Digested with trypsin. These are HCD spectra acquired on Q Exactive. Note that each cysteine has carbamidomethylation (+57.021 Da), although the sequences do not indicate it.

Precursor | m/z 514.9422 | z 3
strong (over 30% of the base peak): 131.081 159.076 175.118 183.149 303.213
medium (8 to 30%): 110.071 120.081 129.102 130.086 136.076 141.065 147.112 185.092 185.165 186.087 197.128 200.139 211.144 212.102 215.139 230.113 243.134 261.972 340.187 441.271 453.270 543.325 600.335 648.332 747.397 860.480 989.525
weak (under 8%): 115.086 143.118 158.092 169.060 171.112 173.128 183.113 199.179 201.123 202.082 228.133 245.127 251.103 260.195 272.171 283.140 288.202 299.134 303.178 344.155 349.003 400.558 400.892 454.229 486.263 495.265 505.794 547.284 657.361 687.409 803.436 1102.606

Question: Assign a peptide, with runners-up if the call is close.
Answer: SAANPIEIVTEDKR
Reliability: 0.99

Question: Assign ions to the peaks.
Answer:
ion	m/z
a2	131.081
b2-H2O	141.065
y1-NH3	158.092
b2	159.076
int(VT-CO)	173.128
y1	175.118
int(VT-H2O)	183.113
int(PI-CO)	183.149
int(AN)	186.087
int(VT)	201.123
int(PI)	211.144
b3-H2O	212.102
int(IE-CO)	215.139
b3	230.113
int(IE)	243.134
int(ANP)	283.140
y2	303.213
int(PIE)	340.187
b4	344.155
int(PIEI)	453.270
int(NPIE)	454.229
y8-H2O 2+	486.263
y8 2+	495.265
y4	547.284
y10 2+	600.335
y5	648.332
y11 2+	657.361
y6	747.397
y7	860.480
y8	989.525
y9	1102.606